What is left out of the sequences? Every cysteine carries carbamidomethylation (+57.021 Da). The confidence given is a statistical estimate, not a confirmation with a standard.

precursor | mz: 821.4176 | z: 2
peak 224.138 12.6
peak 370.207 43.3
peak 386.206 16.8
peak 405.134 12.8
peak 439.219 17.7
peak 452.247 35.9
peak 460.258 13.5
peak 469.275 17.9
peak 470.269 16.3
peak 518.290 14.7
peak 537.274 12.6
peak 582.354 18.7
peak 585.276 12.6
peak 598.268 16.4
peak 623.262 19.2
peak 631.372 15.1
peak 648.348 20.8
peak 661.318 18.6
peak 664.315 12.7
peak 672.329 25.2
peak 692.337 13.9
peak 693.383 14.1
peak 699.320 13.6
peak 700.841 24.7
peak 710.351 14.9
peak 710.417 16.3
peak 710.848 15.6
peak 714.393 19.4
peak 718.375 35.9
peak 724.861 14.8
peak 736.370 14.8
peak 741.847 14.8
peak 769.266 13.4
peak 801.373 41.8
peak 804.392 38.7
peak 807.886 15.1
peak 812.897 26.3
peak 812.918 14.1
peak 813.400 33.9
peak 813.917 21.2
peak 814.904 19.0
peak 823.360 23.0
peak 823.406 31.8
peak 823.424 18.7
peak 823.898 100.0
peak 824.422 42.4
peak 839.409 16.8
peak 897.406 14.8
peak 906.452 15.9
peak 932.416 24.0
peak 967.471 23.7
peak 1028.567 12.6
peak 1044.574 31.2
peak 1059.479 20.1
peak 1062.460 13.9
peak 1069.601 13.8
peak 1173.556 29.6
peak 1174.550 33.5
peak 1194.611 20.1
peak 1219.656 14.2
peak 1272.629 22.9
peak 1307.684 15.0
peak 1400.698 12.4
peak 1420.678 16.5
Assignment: LQQVLQMESHIQST [very strong]
Formula: C69H116N20O24S
Error: +0.9 ppm
Bonds covered: 10 of 13
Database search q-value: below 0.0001
Protein: Importin subunit beta-1 (KPNB1, Q14974)
Position in protein: 558-571
Species: Homo sapiens
Precursor neutral mass: 1640.821 Da
Specificity: one end was not made by the enzyme
Peak labels: 224.138 = b2-H2O, 370.207 = b3, 452.247 = b4-NH3, 469.275 = b4, 582.354 = b5, 672.329 = y6, 692.337 = y12-NH3^2+, 693.383 = b6-NH3, 700.841 = y12^2+, 710.417 = b6, 718.375 = b12^2+, 801.373 = y7, 812.897 = p-NH3^2+, 813.400 = p-NH3^2+ M+1, 824.422 = b7-NH3, 932.416 = y8, 1173.556 = y10, 1174.550 = y10 M+1, 1194.611 = b10, 1272.629 = y11, 1307.684 = b11, 1400.698 = y12

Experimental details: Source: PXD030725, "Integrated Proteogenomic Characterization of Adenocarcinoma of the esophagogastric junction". In terms of species, the sample is from Homo sapiens. Recorded for this sample: material: esophagogastric junction tissue. Digest: trypsin. Instrument used: autoflex.